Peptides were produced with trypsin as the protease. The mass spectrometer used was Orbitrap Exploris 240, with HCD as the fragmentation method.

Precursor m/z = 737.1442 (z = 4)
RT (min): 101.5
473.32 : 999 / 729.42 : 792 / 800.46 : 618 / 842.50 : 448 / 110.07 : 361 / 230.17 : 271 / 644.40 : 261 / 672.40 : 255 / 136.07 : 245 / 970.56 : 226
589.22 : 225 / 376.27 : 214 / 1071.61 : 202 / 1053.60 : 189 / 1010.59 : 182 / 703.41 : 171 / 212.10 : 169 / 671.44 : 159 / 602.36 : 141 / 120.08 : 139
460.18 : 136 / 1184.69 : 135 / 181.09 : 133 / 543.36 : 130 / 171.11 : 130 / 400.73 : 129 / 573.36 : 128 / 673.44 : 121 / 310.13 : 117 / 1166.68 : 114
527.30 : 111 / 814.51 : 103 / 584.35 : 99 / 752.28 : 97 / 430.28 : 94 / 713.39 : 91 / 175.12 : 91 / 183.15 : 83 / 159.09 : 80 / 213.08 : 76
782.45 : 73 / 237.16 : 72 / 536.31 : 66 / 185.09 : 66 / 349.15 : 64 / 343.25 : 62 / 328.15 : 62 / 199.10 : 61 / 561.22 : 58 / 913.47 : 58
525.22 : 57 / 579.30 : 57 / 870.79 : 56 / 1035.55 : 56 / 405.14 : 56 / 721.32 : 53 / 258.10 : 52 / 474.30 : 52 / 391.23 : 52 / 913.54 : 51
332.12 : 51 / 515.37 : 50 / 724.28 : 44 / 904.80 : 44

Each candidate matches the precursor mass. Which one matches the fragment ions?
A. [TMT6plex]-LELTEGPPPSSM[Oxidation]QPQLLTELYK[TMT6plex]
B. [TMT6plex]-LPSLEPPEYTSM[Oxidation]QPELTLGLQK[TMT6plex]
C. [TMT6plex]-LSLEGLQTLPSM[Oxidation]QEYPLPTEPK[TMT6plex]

Answer: C
Ion types: b and y; matched: 3 for A, 2 for B and 18 for C.

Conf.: 99%
Peaks accounted for: y1 = 376.27, y2 = 473.32, y2^2 = 237.16, y3 = 602.36, y4 = 703.41, y5 = 800.46, y5^2 = 400.73, y6 = 913.54, y7 = 1010.59, b1 = 343.25, b2 = 430.28, b3 = 543.36, b4 = 672.40, b5 = 729.42, b6 = 842.50, b7 = 970.56, b8 = 1071.61, b9 = 1184.69, y3-H2O = 584.35, y5-H2O = 782.45, b8-H2O = 1053.60, b9-H2O = 1166.68, a3 = 515.37, a6 = 814.51, int(GL) = 171.11, int(PT-H2O) = 181.09, int(PS) = 185.09, int(PT) = 199.10, int(QE) = 258.10, int(PTE-H2O) = 310.13, int(PTE) = 328.15, int(PSM[Oxidation]) = 332.12, int(M[Oxidation]QE) = 405.14, int(PSM[Oxidation]Q) = 460.18, int(PSM[Oxidation]QE) = 589.22, int(PSM[Oxidation]QEY) = 752.28, imm(Y) = 136.07, whole tag = 230.17